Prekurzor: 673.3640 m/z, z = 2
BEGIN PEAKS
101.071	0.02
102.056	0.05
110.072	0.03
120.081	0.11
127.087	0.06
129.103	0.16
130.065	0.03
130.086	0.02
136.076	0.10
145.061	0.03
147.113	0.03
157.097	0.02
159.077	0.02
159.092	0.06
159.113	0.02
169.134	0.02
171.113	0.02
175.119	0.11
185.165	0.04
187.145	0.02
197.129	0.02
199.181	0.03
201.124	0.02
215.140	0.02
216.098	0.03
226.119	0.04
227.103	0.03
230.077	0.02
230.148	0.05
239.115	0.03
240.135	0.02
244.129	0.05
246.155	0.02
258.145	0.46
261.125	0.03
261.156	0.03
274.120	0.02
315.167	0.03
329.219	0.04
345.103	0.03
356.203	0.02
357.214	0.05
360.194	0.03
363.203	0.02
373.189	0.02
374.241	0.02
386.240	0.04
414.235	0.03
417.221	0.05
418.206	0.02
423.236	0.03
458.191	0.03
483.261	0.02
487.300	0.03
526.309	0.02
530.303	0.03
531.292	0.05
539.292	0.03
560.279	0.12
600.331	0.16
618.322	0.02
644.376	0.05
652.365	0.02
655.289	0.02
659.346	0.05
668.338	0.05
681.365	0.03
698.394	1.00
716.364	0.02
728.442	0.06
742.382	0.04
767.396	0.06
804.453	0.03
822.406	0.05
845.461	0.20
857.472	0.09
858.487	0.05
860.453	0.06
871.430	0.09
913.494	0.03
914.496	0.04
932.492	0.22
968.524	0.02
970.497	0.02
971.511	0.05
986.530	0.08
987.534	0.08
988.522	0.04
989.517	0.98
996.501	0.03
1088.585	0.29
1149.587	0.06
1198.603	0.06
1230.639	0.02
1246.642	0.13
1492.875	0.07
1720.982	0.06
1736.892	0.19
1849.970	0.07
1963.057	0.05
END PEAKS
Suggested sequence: SGIVGSFPALNQR - 99%
Chemical formula: C59H96N18O18 | Theoretical neutral mass: 1344.7150 Da | Bonds covered: 9 of 12 | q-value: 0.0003 | Precursor neutral mass: 1344.713 Da | Order not fixed by the main ion series: S1-G2, P8-A9, N11-Q12
Explained peaks: {"175.119": "y1", "417.221": "y3", "530.303": "y4", "698.394": "y6", "845.461": "y7", "423.236": "y7++", "932.492": "y8", "989.517": "y9", "1088.585": "y10", "145.061": "b2", "258.145": "b3", "357.214": "b4", "414.235": "b5", "681.365": "y6-NH3", "971.511": "y9-H2O", "240.135": "b3-H2O", "483.261": "b6-H2O", "230.148": "a3", "329.219": "a4", "386.240": "a5", "129.103": "int VG-CO", "157.097": "int VG", "171.113": "int GI", "226.119": "int VGS-H2O", "244.129": "int VGS", "101.071": "immonium Q", "120.081": "immonium F"}

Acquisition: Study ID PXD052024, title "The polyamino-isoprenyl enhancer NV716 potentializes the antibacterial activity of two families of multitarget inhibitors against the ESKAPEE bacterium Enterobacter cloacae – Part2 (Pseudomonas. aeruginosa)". Species: Pseudomonas aeruginosa BWHPSA046. Sample conditions: strain: PAO1; material: total cell lysate; extract: streptavidin enrichment of desthiobiotin-clicked proteins. Proteins were proteolysed with trypsin. Recorded on Q Exactive Plus. Charge deconvolution was applied to those fragments whose charge was readable.